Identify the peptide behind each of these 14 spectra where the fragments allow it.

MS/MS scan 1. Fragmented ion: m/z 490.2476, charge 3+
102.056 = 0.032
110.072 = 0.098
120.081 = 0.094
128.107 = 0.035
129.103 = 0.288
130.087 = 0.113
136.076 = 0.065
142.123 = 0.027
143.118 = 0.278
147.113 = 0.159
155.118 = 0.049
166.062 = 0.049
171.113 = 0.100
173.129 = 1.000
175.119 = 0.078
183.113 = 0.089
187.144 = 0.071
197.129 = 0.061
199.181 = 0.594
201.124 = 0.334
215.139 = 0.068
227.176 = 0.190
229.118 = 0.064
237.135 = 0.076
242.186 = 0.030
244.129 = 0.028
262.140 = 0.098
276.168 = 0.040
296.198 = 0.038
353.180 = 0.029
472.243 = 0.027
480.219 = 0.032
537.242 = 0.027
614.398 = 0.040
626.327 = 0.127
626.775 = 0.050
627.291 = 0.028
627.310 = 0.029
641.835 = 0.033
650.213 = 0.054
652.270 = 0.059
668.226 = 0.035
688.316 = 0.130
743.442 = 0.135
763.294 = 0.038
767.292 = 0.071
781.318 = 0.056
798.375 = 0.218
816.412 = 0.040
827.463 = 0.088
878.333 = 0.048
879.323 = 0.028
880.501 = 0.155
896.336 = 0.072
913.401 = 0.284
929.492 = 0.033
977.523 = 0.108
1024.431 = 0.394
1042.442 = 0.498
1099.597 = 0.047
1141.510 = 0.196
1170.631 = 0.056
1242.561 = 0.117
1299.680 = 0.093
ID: ILTVEDGDHNLDK [confident, 99%]
PTMs: none
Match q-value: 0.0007
Observed mass: 1467.721 Da
Stretches of unproven order: G7-D8, H9-L11
What each peak is: y1 = 147.113, y2 = 262.140, y5 = 626.327, y7 = 798.375, y8 = 913.401, y9 = 1042.442, y10 = 1141.510, y11 = 1242.561, b2 = 227.176, y1-H2O = 129.103, y1-NH3 = 130.087, y2-H2O = 244.129, y4-NH3 = 472.243, y9-H2O = 1024.431, a2 = 199.181, int TV-CO = 173.129, int TV-H2O = 183.113, int LT-CO = 187.144, int LT-H2O = 197.129, int TV = 201.124, int LT = 215.139, int VE = 229.118, int DHNL = 480.219, E immonium = 102.056, H immonium = 110.072

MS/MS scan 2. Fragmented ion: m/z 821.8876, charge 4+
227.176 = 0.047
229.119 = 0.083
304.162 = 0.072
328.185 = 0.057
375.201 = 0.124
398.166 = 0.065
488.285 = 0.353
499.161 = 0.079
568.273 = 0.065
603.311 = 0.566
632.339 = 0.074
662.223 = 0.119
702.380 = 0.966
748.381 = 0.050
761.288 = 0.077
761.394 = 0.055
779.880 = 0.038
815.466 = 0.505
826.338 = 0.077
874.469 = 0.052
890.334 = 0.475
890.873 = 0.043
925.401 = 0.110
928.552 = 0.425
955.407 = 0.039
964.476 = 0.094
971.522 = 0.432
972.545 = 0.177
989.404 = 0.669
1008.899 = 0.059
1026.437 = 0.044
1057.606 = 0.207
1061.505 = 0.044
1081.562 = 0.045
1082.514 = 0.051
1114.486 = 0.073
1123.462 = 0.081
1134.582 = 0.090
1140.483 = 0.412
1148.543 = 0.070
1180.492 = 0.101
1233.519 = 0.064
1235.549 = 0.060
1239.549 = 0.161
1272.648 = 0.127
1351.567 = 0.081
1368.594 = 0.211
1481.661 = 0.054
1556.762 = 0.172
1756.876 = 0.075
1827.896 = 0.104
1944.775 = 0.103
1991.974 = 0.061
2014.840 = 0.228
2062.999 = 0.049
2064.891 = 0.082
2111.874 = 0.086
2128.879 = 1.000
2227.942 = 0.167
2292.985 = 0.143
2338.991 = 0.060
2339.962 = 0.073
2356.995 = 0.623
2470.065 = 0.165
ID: [Formyl]-M[Oxidation]ADHYVEVPGGTNNHNYANVELIVDIAER [leaning, 70%]
Observed mass: 3283.521 Da
What each peak is: y2 = 304.162, y3 = 375.201, y4 = 488.285, y5 = 603.311, y6 = 702.380, y7 = 815.466, y8 = 928.552, y9 = 1057.606, b4 = 499.161, b5 = 662.223, b6 = 761.288, b7 = 890.334, b8 = 989.404, b16^2 = 890.873, b18 = 2014.840, b19 = 2128.879, b20 = 2227.942, b20^2 = 1114.486, b21 = 2356.995, b22 = 2470.065, b22^2 = 1235.549, b7-CH4SO = 826.338, b19-CH4SO = 2064.891, b19-NH3 = 2111.874, b21-CH4SO = 2292.985, b21-H2O = 2338.991, b21-NH3 = 2339.962, int LI = 227.176, int VE = 229.119, int VEV = 328.185

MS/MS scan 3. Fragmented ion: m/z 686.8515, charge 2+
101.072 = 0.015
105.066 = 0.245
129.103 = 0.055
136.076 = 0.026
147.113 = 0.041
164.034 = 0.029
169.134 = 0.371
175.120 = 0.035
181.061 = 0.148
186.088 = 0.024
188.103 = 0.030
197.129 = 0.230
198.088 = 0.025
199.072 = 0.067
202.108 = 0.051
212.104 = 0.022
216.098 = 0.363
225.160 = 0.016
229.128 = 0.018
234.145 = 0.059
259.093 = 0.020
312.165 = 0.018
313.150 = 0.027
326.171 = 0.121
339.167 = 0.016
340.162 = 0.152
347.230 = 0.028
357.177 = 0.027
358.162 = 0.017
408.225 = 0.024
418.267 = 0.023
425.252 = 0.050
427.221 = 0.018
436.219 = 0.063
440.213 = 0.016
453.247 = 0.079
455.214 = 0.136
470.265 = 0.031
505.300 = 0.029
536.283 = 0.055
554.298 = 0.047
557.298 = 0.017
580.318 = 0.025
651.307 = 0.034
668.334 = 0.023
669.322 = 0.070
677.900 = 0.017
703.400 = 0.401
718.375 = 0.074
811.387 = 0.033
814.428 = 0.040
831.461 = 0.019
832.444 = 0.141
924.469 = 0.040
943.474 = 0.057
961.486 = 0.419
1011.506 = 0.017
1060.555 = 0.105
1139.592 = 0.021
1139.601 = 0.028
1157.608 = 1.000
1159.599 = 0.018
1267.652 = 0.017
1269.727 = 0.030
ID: SQPVEEPTSALSK [confident, 99%]
PTMs: none
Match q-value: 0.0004
Observed mass: 1371.688 Da
Stretches of unproven order: S1-Q2, P7-T8
What each peak is: y1 = 147.113, y2 = 234.145, y3 = 347.230, y4 = 418.267, y5 = 505.300, y7 = 703.400, y8 = 832.444, y9 = 961.486, y10 = 1060.555, y11 = 1157.608, b2 = 216.098, b3 = 313.150, y1-H2O = 129.103, y8-H2O = 814.428, y9-H2O = 943.474, y11-H2O = 1139.592, y12-H2O = 1267.652, b2-H2O = 198.088, b2-NH3 = 199.072, a2 = 188.103, int PV-CO = 169.134, int PV = 197.129, int EE = 259.093, int PVE = 326.171, int PTSA = 357.177, int VEE = 358.162, int PVEE = 455.214, int PTSAL = 470.265, int PTSALS = 557.298, Q immonium = 101.072

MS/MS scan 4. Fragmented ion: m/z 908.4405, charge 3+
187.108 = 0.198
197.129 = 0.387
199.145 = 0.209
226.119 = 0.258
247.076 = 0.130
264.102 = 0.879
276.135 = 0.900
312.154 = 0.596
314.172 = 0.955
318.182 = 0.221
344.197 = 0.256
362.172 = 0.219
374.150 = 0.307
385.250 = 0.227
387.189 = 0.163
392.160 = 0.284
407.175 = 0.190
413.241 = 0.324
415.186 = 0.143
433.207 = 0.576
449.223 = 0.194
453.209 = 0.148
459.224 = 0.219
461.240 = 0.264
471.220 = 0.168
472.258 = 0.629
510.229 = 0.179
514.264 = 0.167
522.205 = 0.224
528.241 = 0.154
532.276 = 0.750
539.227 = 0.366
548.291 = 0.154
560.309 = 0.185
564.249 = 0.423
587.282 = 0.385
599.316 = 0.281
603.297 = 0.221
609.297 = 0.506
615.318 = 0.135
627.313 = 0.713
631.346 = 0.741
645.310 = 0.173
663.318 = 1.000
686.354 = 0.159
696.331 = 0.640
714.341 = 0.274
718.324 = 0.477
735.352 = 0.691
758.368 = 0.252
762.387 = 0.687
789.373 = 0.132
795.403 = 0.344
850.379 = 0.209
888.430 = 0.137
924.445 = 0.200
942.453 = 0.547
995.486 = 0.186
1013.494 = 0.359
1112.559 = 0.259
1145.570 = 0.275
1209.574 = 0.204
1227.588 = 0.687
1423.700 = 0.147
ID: VVDVFAMPQSGTGVSVEAVDPVFQMN [fairly confident, 90%]
PTMs: none
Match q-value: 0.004
Observed mass: 2722.300 Da
Stretches of unproven order: P8-V19, P21-V22, M25-N26
What each peak is: y2 = 264.102, y3 = 392.160, y4 = 539.227, y6 = 735.352, y7 = 850.379, b2 = 199.145, b3 = 314.172, b4 = 413.241, b5 = 560.309, b6 = 631.346, b7 = 762.387, y2-NH3 = 247.076, y3-H2O = 374.150, y4-NH3 = 522.205, y6-NH3 = 718.324, int VDP = 312.154, int VFA = 318.182, int PVF = 344.197, int DVF = 362.172, int SVEA = 387.189, int FQM = 407.175, int EAVD = 415.186, int DVFA = 433.207, int VFAM = 449.223, int DPVF = 459.224, int VDVF = 461.240, int PQSGT = 471.220, int PVFQ = 472.258, int PQSGTG = 528.241, int PVFQM = 603.297

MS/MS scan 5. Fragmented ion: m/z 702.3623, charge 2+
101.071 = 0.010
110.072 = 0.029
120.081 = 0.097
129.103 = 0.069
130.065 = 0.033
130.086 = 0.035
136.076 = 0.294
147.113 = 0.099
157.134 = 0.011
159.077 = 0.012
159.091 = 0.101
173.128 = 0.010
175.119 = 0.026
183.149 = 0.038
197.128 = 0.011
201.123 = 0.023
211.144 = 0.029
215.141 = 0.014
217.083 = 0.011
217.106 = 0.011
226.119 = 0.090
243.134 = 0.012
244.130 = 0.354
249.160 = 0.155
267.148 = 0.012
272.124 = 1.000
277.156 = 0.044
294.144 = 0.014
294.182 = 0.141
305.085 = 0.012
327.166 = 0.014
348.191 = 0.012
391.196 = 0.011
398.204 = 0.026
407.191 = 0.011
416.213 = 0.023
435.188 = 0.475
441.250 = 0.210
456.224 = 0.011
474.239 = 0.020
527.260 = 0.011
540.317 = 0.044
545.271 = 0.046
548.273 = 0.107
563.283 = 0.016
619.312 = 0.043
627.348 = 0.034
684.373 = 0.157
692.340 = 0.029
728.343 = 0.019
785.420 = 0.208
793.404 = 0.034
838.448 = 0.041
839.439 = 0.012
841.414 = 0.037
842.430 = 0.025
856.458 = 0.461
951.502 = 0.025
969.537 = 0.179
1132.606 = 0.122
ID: [Formyl]-SGVYIATGSVFFK [leaning, 80%] or S[Formyl]GVYIATGSVFFK [doubtful, 5%]
Positional isomers that this scan does not fully resolve.
Observed mass: 1402.710 Da
What each peak is (best match): y1 = 147.113, y2 = 294.182, y3 = 441.250, y4 = 540.317, y5 = 627.348, y6 = 684.373, y7 = 785.420, y8 = 856.458, y9 = 969.537, y10 = 1132.606, b3 = 272.124, b4 = 435.188, b5 = 548.273, b6 = 619.312, y1-H2O = 129.103, y1-NH3 = 130.086, y2-NH3 = 277.156, y8-H2O = 838.448, y8-NH3 = 839.439, a3 = 244.130, a4 = 407.191, int TG = 159.077, int YIA = 348.191, int GSVF = 391.196, F immonium = 120.081, Y immonium = 136.076

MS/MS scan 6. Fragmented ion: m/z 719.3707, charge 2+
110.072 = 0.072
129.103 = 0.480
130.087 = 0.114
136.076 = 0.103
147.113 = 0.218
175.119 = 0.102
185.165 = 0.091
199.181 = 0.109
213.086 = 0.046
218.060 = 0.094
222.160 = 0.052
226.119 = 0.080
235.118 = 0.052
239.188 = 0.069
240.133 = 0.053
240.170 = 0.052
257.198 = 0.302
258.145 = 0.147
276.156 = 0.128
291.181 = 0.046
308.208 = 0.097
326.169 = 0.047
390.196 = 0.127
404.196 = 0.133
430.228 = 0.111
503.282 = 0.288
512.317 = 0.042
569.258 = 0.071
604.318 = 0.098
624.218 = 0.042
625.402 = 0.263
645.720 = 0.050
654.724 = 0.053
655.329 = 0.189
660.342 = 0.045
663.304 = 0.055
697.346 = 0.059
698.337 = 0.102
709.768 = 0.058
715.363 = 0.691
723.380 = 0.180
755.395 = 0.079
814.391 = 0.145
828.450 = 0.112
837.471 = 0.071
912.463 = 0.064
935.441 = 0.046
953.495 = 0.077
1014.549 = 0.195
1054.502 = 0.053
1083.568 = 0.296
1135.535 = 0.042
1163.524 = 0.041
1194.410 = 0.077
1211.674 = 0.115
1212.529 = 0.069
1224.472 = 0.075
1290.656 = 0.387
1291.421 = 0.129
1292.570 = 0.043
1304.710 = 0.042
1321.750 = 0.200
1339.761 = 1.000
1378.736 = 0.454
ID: KKS[Phospho]SVIPDLNEK [fairly confident, 95%]
PTMs: phosphorylation on S3
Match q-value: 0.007
Observed mass: 1436.727 Da
Stretches of unproven order: S4-V5, P7-D8
What each peak is: y1 = 147.113, y2 = 276.156, y3 = 390.196, y4 = 503.282, y6 = 715.363, y7 = 828.450, y9 = 1014.549, y11^2 = 655.329, b2 = 257.198, b6 = 723.380, y1-H2O = 129.103, y1-NH3 = 130.087, y2-H2O = 258.145, y6-H2O = 697.346, y6-NH3 = 698.337, y10-H3PO4 = 1083.568, y10-H2O = 1163.524, y11-H3PO4 = 1211.674, b2-H2O = 239.188, b2-NH3 = 240.170, b5-H3PO4 = 512.317, b6-H3PO4 = 625.402, int PD = 213.086, int IPD = 326.169, int PDLNE = 569.258

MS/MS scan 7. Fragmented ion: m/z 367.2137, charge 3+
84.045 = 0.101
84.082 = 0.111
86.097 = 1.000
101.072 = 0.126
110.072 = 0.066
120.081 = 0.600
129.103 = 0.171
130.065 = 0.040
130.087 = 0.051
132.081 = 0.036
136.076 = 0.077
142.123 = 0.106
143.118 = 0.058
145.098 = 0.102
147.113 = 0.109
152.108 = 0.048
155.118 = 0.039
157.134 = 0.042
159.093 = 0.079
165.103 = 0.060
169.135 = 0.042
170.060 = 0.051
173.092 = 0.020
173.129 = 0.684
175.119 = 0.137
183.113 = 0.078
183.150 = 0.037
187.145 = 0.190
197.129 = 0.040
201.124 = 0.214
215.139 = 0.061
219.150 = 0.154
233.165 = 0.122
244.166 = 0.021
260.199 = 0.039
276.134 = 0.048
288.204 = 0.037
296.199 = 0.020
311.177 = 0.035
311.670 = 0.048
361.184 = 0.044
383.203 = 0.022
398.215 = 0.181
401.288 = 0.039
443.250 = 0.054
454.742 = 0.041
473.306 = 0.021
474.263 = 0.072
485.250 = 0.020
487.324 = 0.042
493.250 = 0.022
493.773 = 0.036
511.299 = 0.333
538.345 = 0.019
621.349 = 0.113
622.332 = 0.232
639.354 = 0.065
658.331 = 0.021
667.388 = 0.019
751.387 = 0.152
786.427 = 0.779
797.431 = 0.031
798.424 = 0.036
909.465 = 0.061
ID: LTVFQLGH[Carbamidomethyl]K [leaning, 75%]
Observed mass: 1098.619 Da
What each peak is: y1 = 147.113, y3 = 398.215, y4 = 511.299, y5 = 639.354, y6 = 786.427, y7^2 = 443.250, y8^2 = 493.773, b2 = 215.139, y1-H2O = 129.103, y1-NH3 = 130.087, y5-NH3 = 622.332, y5-NH3^2 = 311.670, b2-H2O = 197.129, b3-H2O = 296.199, a2 = 187.145, int TV-CO = 173.129, int TV-H2O = 183.113, int TV = 201.124, int FQ = 276.134, int QLGH[Carbamidomethyl] = 493.250, Q-NH3 immonium = 84.045, K-NH3 immonium = 84.082, L/I immonium = 86.097, Q immonium = 101.072, H immonium = 110.072, F immonium = 120.081

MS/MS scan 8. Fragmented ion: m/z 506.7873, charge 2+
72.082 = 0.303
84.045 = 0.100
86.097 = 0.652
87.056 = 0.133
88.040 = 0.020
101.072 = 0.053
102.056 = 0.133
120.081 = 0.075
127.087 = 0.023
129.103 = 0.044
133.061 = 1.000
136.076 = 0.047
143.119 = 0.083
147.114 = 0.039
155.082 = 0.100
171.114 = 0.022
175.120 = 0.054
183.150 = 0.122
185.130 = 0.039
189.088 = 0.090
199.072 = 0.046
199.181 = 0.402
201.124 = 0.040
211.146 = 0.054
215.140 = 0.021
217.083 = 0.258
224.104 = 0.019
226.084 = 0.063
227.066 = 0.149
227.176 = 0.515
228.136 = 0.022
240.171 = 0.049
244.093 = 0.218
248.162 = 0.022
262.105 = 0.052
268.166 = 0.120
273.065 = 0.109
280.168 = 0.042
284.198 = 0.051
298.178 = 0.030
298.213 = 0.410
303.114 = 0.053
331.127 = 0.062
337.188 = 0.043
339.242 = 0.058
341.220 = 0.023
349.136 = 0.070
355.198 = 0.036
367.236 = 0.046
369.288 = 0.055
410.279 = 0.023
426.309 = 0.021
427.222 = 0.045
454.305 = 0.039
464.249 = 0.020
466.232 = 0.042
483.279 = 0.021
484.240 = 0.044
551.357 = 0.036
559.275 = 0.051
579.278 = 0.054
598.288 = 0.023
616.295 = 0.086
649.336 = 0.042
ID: LLAVGPLSEN [confident, 99%]
PTMs: none
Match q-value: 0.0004
Observed mass: 1011.560 Da
Stretches of unproven order: none
What each peak is: y1 = 133.061, y2 = 262.105, y3 = 349.136, y5 = 559.275, y6 = 616.295, b2 = 227.176, b3 = 298.213, b5 = 454.305, b6 = 551.357, y2-H2O = 244.093, y3-H2O = 331.127, y6-H2O = 598.288, a2 = 199.181, a5 = 426.309, int GP-CO = 127.087, int AV-CO = 143.119, int GP = 155.082, int AV = 171.114, int PL-CO = 183.150, int LA = 185.130, int SE-CO = 189.088, int SE-H2O = 199.072, int LS = 201.124, int PL = 211.146, int SE = 217.083, int AVG = 228.136, int GPL = 268.166, int PLS-H2O = 280.168, int LAV = 284.198, int PLS = 298.178, int LAVG = 341.220, int GPLS = 355.198, int VGPL = 367.236, int PLSE = 427.222, V immonium = 72.082, E-H2O immonium = 84.045, L/I immonium = 86.097, N immonium = 87.056, E immonium = 102.056

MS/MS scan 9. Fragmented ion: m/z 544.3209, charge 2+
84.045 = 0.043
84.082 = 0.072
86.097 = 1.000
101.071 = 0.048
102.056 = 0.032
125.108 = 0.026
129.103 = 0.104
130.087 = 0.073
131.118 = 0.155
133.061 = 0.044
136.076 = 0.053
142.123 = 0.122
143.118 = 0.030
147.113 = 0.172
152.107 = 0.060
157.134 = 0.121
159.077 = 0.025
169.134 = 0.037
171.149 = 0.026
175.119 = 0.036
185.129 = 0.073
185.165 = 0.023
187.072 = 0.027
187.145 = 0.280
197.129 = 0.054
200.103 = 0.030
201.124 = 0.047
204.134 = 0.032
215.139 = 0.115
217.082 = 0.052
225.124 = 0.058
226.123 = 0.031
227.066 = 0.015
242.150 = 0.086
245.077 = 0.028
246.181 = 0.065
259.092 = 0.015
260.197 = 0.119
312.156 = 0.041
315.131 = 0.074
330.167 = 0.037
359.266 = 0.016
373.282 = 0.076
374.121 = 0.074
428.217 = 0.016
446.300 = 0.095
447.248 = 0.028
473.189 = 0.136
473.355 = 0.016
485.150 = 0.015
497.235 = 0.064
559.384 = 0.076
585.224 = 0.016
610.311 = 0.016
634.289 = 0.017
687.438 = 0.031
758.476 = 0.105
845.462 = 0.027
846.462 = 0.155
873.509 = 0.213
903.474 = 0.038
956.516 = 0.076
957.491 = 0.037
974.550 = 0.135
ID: LTDAQISIVK [confident, 99%]
PTMs: none
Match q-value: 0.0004
Observed mass: 1086.627 Da
Stretches of unproven order: none
What each peak is: y1 = 147.113, y2 = 246.181, y3 = 359.266, y4 = 446.300, y5 = 559.384, y6 = 687.438, y7 = 758.476, y8 = 873.509, y9 = 974.550, b2 = 215.139, b3 = 330.167, y1-H2O = 129.103, y1-NH3 = 130.087, b2-H2O = 197.129, b3-H2O = 312.156, a2 = 187.145, int DA-CO = 159.077, int DA = 187.072, int AQ = 200.103, int IS = 201.124, int TD = 217.082, int QI = 242.150, int DAQ = 315.131, int DAQI = 428.217, Q-NH3 immonium = 84.045, K-NH3 immonium = 84.082, L/I immonium = 86.097, Q immonium = 101.071

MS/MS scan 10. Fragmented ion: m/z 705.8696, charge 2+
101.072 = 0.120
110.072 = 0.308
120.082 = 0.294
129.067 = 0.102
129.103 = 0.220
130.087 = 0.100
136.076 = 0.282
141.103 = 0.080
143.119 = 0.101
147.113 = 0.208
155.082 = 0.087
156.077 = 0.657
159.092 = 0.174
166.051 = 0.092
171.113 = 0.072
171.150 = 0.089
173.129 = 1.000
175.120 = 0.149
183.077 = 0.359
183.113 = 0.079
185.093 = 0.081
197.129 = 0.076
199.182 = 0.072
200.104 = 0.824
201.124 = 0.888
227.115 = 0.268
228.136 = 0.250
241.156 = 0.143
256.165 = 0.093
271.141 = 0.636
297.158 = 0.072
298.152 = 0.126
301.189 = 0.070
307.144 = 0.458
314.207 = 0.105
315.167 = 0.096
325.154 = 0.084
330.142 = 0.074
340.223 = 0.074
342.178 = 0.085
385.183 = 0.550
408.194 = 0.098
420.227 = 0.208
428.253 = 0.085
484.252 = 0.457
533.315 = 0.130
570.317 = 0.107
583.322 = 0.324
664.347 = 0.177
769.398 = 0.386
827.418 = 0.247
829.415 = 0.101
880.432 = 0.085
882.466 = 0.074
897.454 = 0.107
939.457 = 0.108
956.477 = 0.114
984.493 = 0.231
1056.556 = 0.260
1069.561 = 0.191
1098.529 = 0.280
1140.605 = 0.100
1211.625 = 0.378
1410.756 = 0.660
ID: AQAALQYMLLC[Carbamidomethyl]K via the M+1 peak [leaning, 80%] or AQAALQ[Deamidated]YMLLC[Carbamidomethyl]K [doubtful, 20%]
A deamidated peptide is hard to tell from a heavier isotope of the unmodified one.
Observed mass: 1409.725 Da (M+1 peak)
What each peak is (best match): y1 = 147.113, y2 = 307.144, y3 = 420.227, y4 = 533.315, y5 = 664.347, y6 = 827.418, b2 = 200.104, b3 = 271.141, b4 = 342.178, b6 = 583.322, y1-H2O = 129.103, y1-NH3 = 130.087, b2-NH3 = 183.077, b4-NH3 = 325.154, int AAL = 256.165, int YML = 408.194, Q immonium = 101.072, Y immonium = 136.076

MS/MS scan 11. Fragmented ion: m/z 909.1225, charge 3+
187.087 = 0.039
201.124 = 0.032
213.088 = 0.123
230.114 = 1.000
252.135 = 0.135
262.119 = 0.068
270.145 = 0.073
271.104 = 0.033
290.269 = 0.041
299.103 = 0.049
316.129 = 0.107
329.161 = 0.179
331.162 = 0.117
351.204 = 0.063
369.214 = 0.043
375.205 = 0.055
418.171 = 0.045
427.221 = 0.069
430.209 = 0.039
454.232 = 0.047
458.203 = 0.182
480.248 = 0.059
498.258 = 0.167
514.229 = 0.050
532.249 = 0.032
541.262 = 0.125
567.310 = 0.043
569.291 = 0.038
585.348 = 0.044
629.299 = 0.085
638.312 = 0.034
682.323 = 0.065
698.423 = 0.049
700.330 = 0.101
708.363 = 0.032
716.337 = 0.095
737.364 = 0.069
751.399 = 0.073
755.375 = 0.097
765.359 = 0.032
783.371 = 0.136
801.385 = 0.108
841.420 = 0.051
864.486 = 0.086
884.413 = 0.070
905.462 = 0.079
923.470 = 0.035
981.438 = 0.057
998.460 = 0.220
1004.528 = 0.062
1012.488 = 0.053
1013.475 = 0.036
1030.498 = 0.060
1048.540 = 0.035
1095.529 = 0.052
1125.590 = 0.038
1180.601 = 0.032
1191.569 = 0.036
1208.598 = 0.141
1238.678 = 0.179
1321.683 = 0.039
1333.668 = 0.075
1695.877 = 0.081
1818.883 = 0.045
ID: AAWEPTVENPIIFNLPATVEMATPN [fairly confident, 90%]
PTMs: none
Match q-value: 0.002
Observed mass: 2724.346 Da
Stretches of unproven order: A1-W3, P5-V7, P10-I11, F13-L15, P16-A22, P24-N25
What each peak is: y2 = 230.114, y3 = 331.162, y10 = 1030.498, b3 = 329.161, b4 = 458.203, b7 = 755.375, b8 = 884.413, b9 = 998.460, b11 = 1208.598, b12 = 1321.683, b15 = 1695.877, y2-NH3 = 213.088, y10-H2O = 1012.488, b7-H2O = 737.364, b9-NH3 = 981.438, b11-NH3 = 1191.569, a4 = 430.209, a11 = 1180.601, int TV = 201.124, int PAT-H2O = 252.135, int FN = 262.119, int PAT = 270.145, int WE = 316.129, int PATV = 369.214, int IFN = 375.205, int EPTV = 427.221, int ENPI = 454.232, int PATVE = 498.258, int WEPT = 514.229, int PTVEN = 541.262, int PATVEM = 629.299, int PTVENP = 638.312, int PIIFNL = 698.423

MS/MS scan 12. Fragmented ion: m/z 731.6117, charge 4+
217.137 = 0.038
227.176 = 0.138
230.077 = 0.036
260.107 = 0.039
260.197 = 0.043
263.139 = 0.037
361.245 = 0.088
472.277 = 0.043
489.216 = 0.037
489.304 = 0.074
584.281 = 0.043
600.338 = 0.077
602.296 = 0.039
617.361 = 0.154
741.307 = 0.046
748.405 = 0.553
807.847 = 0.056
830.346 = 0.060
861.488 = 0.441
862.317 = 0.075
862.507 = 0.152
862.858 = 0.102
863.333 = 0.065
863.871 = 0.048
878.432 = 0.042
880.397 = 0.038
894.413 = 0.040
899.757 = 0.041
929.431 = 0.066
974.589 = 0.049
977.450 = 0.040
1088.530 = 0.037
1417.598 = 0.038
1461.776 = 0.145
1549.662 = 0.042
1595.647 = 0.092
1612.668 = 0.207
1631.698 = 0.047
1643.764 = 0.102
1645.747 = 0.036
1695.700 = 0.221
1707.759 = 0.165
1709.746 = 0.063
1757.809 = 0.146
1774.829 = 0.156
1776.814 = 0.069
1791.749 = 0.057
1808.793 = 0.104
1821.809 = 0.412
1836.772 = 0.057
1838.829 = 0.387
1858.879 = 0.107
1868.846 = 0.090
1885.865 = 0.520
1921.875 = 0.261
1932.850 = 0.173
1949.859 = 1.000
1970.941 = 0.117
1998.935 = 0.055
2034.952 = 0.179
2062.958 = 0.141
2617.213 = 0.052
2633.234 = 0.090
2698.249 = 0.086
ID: LLYDTLQNILM[Oxidation]GYDNQIIMQQTLK plus a calcium ion in place of two protons (+37.947 Da), site not determined [tentative, 40%]
Observed mass: 2922.418 Da
What each peak is: y2 = 260.197, y3 = 361.245, y4 = 489.304, y5 = 617.361, y6 = 748.405, y7 = 861.488, b2 = 227.176, b14 = 1707.759, b15 = 1821.809, b16 = 1949.859, b17 = 2062.958, y4-NH3 = 472.277, y5-NH3 = 600.338, b14-CH4SO = 1643.764, b15-CH4SO = 1757.809, b16-CH4SO = 1885.865, b16-NH3 = 1932.850, a16 = 1921.875, a17 = 2034.952, int MQ = 260.107, int MQQT = 489.216

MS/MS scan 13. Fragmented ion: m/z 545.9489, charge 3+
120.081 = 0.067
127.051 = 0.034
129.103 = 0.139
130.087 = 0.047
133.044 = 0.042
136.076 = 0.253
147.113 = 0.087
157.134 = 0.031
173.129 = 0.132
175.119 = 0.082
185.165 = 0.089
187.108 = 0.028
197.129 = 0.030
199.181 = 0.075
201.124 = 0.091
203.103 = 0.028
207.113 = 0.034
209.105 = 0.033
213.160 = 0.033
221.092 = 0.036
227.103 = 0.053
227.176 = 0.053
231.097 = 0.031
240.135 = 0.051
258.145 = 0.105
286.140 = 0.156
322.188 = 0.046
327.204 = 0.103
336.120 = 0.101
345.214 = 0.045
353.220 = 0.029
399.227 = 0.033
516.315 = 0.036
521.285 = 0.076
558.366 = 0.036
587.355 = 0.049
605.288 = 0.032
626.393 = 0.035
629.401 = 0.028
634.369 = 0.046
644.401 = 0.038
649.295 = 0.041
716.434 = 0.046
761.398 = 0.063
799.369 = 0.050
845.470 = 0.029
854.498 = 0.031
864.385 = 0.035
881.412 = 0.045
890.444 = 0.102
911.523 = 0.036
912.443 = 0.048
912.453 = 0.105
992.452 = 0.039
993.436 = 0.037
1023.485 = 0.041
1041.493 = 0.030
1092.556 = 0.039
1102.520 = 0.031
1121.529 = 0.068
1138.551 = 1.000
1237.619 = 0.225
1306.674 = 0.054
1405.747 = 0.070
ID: GDIIVPELH[Carbamidomethyl]DASGQK [leaning, 75%]
Observed mass: 1634.825 Da
What each peak is: y1 = 147.113, y6 = 605.288, y7 = 799.369, y8 = 912.453, y9 = 1041.493, y10 = 1138.551, y11 = 1237.619, b3 = 286.140, b4 = 399.227, y1-H2O = 129.103, y1-NH3 = 130.087, y9-H2O = 1023.485, y10-NH3 = 1121.529, a3 = 258.145, int IV-CO = 185.165, int VP = 197.129, int II-CO = 199.181, int IV = 213.160, int PE = 227.103, int II = 227.176, int PELH[Carbamidomethyl]D = 649.295

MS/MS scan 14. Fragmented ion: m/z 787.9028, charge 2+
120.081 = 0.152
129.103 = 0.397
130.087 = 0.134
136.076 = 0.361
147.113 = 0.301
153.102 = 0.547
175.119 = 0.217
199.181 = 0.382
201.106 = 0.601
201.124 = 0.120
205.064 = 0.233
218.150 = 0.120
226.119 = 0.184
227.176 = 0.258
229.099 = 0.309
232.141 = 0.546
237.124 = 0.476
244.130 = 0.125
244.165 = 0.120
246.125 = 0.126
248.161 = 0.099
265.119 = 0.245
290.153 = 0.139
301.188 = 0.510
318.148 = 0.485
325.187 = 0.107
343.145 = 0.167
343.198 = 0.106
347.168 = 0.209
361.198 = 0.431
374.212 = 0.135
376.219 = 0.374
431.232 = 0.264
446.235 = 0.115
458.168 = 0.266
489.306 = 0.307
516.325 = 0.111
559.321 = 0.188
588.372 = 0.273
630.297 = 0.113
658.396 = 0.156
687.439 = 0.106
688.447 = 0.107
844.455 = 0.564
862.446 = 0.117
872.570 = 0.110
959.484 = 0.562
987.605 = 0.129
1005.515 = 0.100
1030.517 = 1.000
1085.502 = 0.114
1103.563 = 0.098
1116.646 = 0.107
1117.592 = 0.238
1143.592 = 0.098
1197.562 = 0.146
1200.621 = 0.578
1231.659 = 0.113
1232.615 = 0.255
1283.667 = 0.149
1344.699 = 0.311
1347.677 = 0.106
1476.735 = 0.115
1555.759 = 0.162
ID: DKVN[Deamidated]GFLVAPGDWR [leaning, 70%]
Observed mass: 1573.791 Da
What each peak is: y1 = 175.119, y2 = 361.198, y5 = 630.297, y10 = 1117.592, y11 = 1232.615, b2 = 244.130, b3 = 343.198, b2-H2O = 226.119, b3-H2O = 325.187, b12-NH3 = 1197.562, F immonium = 120.081

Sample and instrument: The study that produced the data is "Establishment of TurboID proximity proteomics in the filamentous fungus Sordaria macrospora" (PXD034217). The sample was taken from Sordaria macrospora. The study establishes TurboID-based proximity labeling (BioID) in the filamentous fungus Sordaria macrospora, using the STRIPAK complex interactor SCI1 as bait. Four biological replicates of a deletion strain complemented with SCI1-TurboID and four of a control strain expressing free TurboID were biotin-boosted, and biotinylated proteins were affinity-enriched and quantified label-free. Digested with trypsin. The instrument used was Q Exactive HF. The peak lists were processed by MaxQuant, which moves fragments of known charge to their 1+ m/z.